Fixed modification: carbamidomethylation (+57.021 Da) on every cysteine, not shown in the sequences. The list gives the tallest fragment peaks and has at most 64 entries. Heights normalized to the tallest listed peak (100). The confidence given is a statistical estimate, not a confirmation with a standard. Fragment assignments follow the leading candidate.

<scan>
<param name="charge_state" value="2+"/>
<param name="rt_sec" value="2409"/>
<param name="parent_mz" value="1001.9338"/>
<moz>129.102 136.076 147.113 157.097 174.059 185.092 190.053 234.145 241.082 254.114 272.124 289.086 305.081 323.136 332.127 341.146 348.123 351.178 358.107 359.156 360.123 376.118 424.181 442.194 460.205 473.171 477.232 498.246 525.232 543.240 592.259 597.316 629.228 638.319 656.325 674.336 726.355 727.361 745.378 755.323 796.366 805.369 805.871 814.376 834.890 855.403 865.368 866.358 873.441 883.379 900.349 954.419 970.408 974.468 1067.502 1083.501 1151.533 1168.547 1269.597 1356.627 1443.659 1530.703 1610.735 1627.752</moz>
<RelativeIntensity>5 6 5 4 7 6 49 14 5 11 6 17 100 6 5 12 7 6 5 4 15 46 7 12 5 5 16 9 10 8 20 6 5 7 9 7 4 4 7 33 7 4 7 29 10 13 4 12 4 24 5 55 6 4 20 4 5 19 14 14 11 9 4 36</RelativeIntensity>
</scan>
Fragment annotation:
ion	m/z
y1-H2O	129.102
imm(Y)	136.076
y1	147.113
internal PS-CO	157.097
internal PS	185.092
b1	190.053
y2	234.145
b2-CH4SO	241.082
internal PSS-H2O	254.114
internal PSS	272.124
b2	305.081
a3	348.123
b3-H2O	358.107
internal PSSS	359.156
b3	376.118
y4-NH3	460.205
b4	473.171
y4	477.232
y5	592.259
b6-H2O	629.228
y6	755.323
y15-H2O++	805.369
y15-NH3++	805.871
y15++	814.376
y7-H2O	865.368
y7-NH3	866.358
y7	883.379
y8	954.419
y9	1067.502
y10-NH3	1151.533
y10	1168.547
y11	1269.597
y12	1356.627
y13	1443.659
y14	1530.703
y15	1627.752
First choice: (+42.01)-M(+15.99)DAPSSSTTLAQYDNESK (high, 99%)
PTMs: acetylation on the N-terminus and oxidation on M1; Chemical formula: C81H127N21O36S; Monoisotopic mass: 2001.8473 Da; Bonds covered: 16 of 17; Taxon: Homo sapiens; Neutral mass: 2001.853 Da; Residues the ladder does not order: N15-E16

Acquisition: Taxonomy: Homo sapiens. The proteins had been digested by trypsin. Ion dissociation was performed by HCD.